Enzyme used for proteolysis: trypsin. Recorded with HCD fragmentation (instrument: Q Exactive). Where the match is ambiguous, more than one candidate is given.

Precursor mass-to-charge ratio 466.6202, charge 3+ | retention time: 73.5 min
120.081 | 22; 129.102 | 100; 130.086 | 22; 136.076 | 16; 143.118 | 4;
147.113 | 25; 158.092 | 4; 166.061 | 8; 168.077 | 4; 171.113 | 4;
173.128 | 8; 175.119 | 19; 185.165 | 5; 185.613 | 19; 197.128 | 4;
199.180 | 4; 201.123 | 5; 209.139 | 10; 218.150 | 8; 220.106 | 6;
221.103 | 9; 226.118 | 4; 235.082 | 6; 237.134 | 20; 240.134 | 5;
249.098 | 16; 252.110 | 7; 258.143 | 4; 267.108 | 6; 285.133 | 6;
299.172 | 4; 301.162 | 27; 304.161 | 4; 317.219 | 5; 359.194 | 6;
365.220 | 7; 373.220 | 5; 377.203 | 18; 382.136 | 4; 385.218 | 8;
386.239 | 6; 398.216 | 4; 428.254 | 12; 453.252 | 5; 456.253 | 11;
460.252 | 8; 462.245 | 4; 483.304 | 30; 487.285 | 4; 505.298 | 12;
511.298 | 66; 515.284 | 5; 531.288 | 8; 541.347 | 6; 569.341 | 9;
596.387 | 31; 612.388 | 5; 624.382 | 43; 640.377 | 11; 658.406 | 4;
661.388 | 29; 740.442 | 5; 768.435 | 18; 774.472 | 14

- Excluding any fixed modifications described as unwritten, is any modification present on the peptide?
  Negative.

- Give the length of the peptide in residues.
  Peptide length = 13 residues.

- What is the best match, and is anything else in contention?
  RGSPLLIGVKTEK, 99%

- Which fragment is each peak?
  129.102,y1-H2O
130.086,y1-NH3
147.113,y1
258.143,y2-H2O
301.162,b3
359.194,y3-H2O
377.203,y3
386.239,internal GVKT
398.216,b4
483.304,a5
487.285,y4-H2O
505.298,y4
511.298,b5
596.387,a6
624.382,b6
661.388,y6
774.472,y7

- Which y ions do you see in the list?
  y1, y3, y4, y6 and y7.

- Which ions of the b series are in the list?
  b3, b4, b5 and b6.